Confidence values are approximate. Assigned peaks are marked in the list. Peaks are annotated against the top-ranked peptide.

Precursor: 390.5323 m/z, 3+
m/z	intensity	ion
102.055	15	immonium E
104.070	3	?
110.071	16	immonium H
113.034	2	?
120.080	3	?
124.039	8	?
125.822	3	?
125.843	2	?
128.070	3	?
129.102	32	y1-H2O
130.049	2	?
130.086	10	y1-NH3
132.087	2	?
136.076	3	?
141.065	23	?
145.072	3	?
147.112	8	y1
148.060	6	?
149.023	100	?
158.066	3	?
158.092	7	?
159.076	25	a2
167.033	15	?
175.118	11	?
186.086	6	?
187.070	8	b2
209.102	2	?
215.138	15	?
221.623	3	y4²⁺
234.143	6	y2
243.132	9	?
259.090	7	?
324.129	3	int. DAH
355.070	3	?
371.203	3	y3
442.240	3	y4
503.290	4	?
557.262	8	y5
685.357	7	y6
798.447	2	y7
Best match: GENALKDAHSK [firm]
Molecular formula: C48H80N16O18 | Error: -7.3 ppm | Intensity explained: 38% | Source protein: Keratin, type II cytoskeletal 4 (KRT4, P19013) | Protein positions: 390-400 | Measured neutral mass: 1168.575 Da | Residues the ladder does not order: G1-E2, N3-A4

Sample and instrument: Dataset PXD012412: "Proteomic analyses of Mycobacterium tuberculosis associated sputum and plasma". The study's record names Mycobacterium tuberculosis and Homo sapiens. Experimental condition: extract: FASP tryptic digest. Proteins were cut into peptides with trypsin. The instrument in this experiment was Q Exactive; ions were fragmented by HCD.